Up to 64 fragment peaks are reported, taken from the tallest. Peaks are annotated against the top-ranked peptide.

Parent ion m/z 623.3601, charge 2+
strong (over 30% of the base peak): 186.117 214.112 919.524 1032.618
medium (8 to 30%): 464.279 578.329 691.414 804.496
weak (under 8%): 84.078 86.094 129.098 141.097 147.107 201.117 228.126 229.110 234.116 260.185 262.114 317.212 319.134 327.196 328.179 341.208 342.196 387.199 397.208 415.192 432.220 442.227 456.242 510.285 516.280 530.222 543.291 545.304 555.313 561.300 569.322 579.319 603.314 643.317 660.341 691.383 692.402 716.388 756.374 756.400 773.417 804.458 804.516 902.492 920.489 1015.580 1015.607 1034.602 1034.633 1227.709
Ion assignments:
1032.618  y9
919.524  y8
578.329  y5
804.496  y7
691.414  y6
464.279  y4
317.212  y3
442.227  b4
327.196  b3
86.094  Imm-L/I
561.300  y5-NH3
1015.580  y9-NH3
456.242  int(DLLN)
432.220  int(LNFG)
555.313  b5
902.492  y8-NH3
ID: [Carbamidomethyl]-GVLDLLNFGLK (moderate, 70%)

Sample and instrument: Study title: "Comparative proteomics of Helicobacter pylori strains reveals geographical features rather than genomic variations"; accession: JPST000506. Recorded for this sample: organism: Helicobacter pylori. The peptides come from proteins digested with trypsin.